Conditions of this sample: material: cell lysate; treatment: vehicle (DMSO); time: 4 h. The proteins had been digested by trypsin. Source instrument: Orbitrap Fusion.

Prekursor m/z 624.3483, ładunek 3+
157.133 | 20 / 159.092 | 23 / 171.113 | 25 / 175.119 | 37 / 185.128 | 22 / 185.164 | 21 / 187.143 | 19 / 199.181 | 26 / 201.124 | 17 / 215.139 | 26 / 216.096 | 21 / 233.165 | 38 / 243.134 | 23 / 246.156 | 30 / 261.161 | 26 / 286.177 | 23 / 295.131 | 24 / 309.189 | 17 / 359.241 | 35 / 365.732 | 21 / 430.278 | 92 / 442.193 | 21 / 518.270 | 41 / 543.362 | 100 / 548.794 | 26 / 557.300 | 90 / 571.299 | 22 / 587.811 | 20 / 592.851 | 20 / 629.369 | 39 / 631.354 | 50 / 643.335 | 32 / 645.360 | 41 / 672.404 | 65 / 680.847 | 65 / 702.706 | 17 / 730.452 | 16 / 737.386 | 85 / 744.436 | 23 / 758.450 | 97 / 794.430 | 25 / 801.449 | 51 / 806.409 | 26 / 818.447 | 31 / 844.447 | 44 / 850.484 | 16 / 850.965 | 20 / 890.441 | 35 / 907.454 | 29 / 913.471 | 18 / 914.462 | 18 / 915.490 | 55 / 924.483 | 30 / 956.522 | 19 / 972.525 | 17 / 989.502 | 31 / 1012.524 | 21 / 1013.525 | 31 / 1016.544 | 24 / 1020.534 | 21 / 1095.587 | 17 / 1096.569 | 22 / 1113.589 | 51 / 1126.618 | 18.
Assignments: 175.119 = y1 +R, 246.156 = y2 +A, 359.241 = y3 +I, 430.278 = y4 +A, 543.362 = y5 +L, 672.404 = y6 +E, 801.449 = y7 +E, 915.490 = y8 +N, 1016.544 = y9 +T, 1113.589 = y10 +P, 557.300 = y10++, 286.177 = b2 +VK[+58.0055], 645.360 = b5 +VM[+15.9949]L, 758.450 = b6 +I, 1095.587 = y10-H2O, 1096.569 = y10-NH3, 730.452 = a6, 157.133 = int(LA-CO), 185.128 = int(LA), 215.139 = int(EL-CO), 216.096 = int(TN), 243.134 = int(EL), 442.193 = int(PTNE)
Likeliest peptide: VK[+58.0055]VM[+15.9949]LIPTNEELAIAR
Confidence in the match: 75%
Other possibilities: other, probability 25%
Neutral mass: 1870.023 Da